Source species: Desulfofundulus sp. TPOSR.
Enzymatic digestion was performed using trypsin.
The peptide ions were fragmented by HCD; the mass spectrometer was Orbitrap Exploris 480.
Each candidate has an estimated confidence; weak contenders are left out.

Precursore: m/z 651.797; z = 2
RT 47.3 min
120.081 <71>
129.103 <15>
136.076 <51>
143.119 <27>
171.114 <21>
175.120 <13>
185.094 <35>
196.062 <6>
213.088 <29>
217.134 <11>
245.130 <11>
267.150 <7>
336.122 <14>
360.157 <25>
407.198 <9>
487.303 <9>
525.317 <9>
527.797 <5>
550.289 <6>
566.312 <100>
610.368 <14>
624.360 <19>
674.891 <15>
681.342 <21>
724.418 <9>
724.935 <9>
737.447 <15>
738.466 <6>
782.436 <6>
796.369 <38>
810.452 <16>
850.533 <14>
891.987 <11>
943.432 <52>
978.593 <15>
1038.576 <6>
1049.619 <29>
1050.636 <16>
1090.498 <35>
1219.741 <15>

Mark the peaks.
175.120: y1
566.312: y4
681.342: y5
796.369: y6
943.432: y7
1090.498: y8
213.088: b2
360.157: b3
185.094: a2
217.134: internal-PF-CO
245.130: internal-PF
120.081: Imm-F

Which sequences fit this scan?
DPFFDDPFFR
ID confidence: 99%

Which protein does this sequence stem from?
PDZ domain-containing protein (GFC01_08615, A0A6N7IQM9, Desulfofundulus thermobenzoicus), residues 82 to 91 (other genes whose proteins hold it: 1).